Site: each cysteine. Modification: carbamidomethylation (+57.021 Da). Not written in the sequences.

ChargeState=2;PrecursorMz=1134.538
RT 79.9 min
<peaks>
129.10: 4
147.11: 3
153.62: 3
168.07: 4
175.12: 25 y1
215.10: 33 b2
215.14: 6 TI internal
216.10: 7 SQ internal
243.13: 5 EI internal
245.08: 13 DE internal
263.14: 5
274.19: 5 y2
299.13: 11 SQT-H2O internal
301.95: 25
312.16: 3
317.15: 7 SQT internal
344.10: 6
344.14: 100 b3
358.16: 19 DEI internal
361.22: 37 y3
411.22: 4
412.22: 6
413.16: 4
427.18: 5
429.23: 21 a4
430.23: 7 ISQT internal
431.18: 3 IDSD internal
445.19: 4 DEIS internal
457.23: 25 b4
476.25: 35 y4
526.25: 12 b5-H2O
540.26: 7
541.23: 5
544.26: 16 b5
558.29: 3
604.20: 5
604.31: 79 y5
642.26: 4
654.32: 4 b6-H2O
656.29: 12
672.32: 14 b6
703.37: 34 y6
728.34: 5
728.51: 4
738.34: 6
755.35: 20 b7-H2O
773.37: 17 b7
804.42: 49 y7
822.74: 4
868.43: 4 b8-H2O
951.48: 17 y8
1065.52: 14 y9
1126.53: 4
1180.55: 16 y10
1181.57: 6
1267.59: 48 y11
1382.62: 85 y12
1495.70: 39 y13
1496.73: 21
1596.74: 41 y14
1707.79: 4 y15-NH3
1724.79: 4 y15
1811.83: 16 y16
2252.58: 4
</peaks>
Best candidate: VDEISQTIDSDNFTVQN[Deamidated]SVR
Reliability: 99%
Modified residues: deamidation on N17; Chemical formula: C94H150N26O39; Theoretical neutral mass: 2267.0553 Da; Matched intensity: 85%; Order not fixed by the main ion series: V1-D2

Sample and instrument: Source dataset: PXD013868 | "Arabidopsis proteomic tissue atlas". Sample organism: Arabidopsis thaliana. Sample details: strain: Columbia-0; genotype: wild type. enzyme=trypsin. Spectra from Q Exactive HF, fragmentation method HCD.